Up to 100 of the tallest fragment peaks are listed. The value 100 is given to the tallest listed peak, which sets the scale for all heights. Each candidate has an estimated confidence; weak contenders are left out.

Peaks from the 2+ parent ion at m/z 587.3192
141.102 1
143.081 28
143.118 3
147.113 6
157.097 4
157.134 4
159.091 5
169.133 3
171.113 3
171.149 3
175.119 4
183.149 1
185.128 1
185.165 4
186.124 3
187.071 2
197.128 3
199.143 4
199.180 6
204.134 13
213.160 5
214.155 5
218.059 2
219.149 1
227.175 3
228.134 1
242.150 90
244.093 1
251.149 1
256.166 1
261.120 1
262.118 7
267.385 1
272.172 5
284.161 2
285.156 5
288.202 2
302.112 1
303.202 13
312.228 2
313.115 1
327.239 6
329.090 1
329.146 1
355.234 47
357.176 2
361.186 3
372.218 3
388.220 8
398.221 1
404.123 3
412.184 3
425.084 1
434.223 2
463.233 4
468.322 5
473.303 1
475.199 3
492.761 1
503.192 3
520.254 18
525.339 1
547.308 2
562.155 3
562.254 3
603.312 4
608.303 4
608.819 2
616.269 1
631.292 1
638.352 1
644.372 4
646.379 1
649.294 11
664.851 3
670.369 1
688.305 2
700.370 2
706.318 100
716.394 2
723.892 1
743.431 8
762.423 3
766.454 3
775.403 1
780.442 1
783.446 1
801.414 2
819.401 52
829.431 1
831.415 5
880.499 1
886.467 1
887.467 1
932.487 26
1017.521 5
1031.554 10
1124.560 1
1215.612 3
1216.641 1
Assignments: y1 at 147.11, y2 at 204.13, y3 at 303.20, y4 at 463.23, y5 at 520.25, y6 at 649.29, y7 at 706.32, y8 at 819.40, y9 at 932.49, y10 at 1031.55, b1 at 143.08, b2 at 242.15, b3 at 355.23, b4 at 468.32, b5 at 525.34, y2-H2O at 186.12, y6-H2O at 631.29, y7-H2O at 688.31, a2 at 214.16, a3 at 327.24, int LG-CO at 143.12, int VG at 157.10, int LG at 171.11, int VL-CO at 185.17, int GE at 187.07, int LL-CO at 199.18, int VL at 213.16, int GC[Carbamidomethyl] at 218.06, int LL at 227.18, int GEG at 244.09, int LGEG at 357.18, int GEGC[Carbamidomethyl] at 404.12
Top hit: [Carbamyl]-VVLLGEGC[Carbamidomethyl]VGK
Confidence: high
Mods: carbamylation on the N-terminus and carbamidomethylation on C8 | Chemical formula: C50H88N14O16S | Calculated mass: 1172.6223 Da | Protein: Ras-related protein Rab-21 (RAB21, Q9UL25) | Neutral mass: 1172.624 Da | Order not shown by the fragments: none

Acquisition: organism=Homo sapiens. Recorded for this sample: strain: NB4; material: cells; medium: RPMI-1640; method: label-free nanoLC-MS/MS, Q Exactive, Top10 HCD. Protease used: trypsin. Fragmentation used: HCD.